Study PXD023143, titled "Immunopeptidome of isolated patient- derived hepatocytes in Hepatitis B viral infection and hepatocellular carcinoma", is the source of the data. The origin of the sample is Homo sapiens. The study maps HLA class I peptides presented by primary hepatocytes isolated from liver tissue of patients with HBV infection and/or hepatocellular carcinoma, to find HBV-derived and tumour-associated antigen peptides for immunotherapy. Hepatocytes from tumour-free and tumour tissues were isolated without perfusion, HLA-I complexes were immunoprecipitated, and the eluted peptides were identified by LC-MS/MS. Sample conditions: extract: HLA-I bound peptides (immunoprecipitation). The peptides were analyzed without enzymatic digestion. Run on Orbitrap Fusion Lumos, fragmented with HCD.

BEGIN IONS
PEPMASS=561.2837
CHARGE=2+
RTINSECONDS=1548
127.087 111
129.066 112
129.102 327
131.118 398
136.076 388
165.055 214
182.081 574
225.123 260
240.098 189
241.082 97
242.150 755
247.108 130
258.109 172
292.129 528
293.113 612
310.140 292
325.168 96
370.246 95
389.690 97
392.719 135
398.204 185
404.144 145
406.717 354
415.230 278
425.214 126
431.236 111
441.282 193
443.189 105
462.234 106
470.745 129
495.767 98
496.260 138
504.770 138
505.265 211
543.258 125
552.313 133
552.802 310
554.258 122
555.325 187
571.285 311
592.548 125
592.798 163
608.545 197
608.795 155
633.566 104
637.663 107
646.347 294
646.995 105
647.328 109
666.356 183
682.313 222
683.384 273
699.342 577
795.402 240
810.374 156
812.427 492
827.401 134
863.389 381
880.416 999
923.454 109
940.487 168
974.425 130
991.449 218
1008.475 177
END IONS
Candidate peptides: {"LQKANQEQY": "very strong, 99%"}
Modified residues: none | Elemental formula: C48H76N14O17 | Calculated mass: 1120.5513 Da | Share of listed intensity explained: 56% | Residues whose order the peaks leave open: none
Ions assigned: {"182.081": "y1", "310.140": "y2", "880.416": "y7", "1008.475": "y8", "242.150": "b2", "370.246": "b3", "441.282": "b4", "555.325": "b5", "683.384": "b6", "812.427": "b7", "406.717": "b7++", "940.487": "b8", "470.745": "b8++", "292.129": "y2-H2O", "293.113": "y2-NH3", "863.389": "y7-NH3", "991.449": "y8-NH3", "225.123": "b2-NH3", "666.356": "b6-NH3", "795.402": "b7-NH3", "398.204": "b7-NH3++", "923.454": "b8-NH3", "462.234": "b8-NH3++", "240.098": "internal QE-H2O", "258.109": "internal QE", "443.189": "internal ANQE", "136.076": "imm. Y"}